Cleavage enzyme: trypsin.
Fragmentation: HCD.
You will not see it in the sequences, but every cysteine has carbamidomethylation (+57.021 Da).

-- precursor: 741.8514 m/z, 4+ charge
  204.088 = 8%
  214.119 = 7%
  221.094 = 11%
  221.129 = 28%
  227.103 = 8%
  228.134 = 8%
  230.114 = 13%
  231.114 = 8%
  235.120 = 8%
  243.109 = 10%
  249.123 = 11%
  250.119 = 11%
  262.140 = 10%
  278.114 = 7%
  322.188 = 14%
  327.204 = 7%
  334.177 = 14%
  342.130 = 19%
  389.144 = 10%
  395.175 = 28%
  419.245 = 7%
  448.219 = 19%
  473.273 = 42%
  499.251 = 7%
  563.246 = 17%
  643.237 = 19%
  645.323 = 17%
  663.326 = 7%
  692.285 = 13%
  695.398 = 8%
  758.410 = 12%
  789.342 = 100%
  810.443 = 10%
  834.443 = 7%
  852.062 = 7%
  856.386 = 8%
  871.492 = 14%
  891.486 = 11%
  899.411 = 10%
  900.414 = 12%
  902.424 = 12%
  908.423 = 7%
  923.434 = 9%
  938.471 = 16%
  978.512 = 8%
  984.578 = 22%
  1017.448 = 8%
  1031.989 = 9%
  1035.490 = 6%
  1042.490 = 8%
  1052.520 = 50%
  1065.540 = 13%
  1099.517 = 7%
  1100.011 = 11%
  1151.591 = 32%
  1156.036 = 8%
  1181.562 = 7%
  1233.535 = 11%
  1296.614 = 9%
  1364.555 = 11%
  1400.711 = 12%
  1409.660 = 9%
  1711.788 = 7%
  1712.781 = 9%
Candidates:
1) FTQNYLDGSVKPHLMSEDIPEDWDK, confident
Modifications: none; Molecular formula: C132H194N32O44S; Error: +4.0 ppm; Explained intensity: 43%; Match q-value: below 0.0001; Order taken from the database: F1-T2, Q3-Y5, D7-K11, P12-L14, S16-E17
Peak assignments: 262.140: y2, 448.219: y3, 563.246: y4, 692.285: y5, 789.342: y6, 395.175: y6^2, 902.424: y7, 1017.448: y8, 1233.535: y10, 1364.555: y11, 1711.788: y14, 856.386: y14^2, 1099.517: y19^2, 1156.036: y20^2, 249.123: b2, 1031.989: b18^2, 1409.660: b24^2, 231.114: b2-H2O, 221.129: a2, 342.130: int(PED), 643.237: int(PEDWD), 1100.011: y19^2 M+1, 1712.781: y14 M+1